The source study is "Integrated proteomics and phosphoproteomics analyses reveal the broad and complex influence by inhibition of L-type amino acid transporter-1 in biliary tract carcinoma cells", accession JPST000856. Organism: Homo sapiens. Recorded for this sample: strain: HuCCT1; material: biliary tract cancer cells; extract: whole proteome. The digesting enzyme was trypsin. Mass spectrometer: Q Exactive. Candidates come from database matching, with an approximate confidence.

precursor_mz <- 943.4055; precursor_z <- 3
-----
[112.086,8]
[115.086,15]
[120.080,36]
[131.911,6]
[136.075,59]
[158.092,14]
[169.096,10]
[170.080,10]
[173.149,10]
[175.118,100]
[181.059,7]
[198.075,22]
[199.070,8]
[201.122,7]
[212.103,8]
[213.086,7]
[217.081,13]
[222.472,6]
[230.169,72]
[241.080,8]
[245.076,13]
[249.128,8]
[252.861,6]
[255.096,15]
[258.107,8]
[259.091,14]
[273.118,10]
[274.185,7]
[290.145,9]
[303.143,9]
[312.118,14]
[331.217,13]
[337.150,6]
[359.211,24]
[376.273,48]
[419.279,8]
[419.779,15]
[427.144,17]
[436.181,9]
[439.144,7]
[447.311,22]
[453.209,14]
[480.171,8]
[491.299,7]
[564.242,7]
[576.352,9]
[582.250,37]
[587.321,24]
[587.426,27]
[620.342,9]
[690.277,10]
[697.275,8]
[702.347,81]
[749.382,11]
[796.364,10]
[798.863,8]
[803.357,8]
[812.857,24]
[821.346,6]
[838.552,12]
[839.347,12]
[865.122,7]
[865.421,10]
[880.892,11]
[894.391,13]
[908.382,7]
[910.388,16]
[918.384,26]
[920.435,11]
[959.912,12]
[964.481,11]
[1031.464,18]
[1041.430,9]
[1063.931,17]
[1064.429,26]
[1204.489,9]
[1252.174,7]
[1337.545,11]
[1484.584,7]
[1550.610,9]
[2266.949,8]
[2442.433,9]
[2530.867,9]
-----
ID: [+229.1629]-ELDDYREESEEYMAAADEYN[+0.9840]R
Confidence in the match: near certain
Alternative assignments: none close
Theoretical neutral mass: 2827.1970 Da
Bonds covered: 12 of 20
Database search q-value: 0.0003
From protein: Occludin (OCLN, Q16625)
Location: 463-483
Species: Homo sapiens
Observed mass: 2827.195 Da
Residues whose order the peaks leave open: L2-D3, Y5-E11
Explained peaks: 112.086: imm R-NH3, 136.075: imm Y, 158.092: y1-NH3, 175.118: y1, 199.070: ES-H2O internal, 217.081: ES internal, 230.169: intact tag, 241.080: EE-H2O internal, 245.076: DE internal, 258.107: AAD internal, 259.091: EE internal, 273.118: y2-NH3, 290.145: y2, 331.217: a1, 359.211: b1, 436.181: y3-NH3, 453.209: y3, 564.242: y4-H2O, 582.250: y4, 587.321: b3, 697.275: y5, 702.347: b4, 812.857: b11++, 821.346: y7-H2O, 839.347: y7, 894.391: b12++, 910.388: y8, 959.912: b13++, 1041.430: y9, 1063.931: y17++, 1064.429: y17++ iso1, 1204.489: y10